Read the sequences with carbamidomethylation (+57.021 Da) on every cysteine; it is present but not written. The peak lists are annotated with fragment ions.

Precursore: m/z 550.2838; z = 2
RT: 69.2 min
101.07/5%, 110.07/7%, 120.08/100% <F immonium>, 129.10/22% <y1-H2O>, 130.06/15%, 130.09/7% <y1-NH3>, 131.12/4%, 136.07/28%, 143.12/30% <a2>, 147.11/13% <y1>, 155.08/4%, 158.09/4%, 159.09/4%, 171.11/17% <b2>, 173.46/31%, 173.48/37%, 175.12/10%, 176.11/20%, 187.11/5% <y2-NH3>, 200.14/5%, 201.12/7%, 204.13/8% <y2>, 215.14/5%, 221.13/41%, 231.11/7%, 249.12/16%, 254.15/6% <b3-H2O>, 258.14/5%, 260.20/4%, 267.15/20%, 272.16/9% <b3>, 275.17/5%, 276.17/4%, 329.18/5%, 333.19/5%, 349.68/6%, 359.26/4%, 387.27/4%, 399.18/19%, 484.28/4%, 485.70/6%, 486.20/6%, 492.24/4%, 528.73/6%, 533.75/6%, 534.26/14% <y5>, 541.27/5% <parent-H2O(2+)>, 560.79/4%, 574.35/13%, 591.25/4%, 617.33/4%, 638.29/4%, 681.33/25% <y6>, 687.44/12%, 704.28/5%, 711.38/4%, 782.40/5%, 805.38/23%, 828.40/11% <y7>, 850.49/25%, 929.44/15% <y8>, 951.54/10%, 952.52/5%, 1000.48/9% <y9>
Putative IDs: {"VATFFGCIGK": "high"}
Chemical formula: C51H78N12O13S; Calculated monoisotopic mass: 1098.5532 Da; Error: -0.1 ppm; Share of listed intensity explained: 38%; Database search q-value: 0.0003; Measured neutral mass: 1098.553 Da; Order taken from the database: G6-I8
Looks chimeric with: FTYLSQVLK (2+, m/z 549.81): 249.12 b2 | 260.20 y2 | 359.26 y3 | 574.35 y5 | 687.44 y6 | 850.49 y7 | 951.54 y8

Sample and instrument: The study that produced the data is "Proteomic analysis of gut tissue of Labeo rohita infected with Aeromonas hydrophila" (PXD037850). The sample derives from Labeo rohita. The sample: material: intestine tissue; treatment: vehicle (PBS injection); time: 48 hours post infection. Protease for the digest: trypsin. Mass spectrometer: Orbitrap Fusion. Fragmentation method: HCD.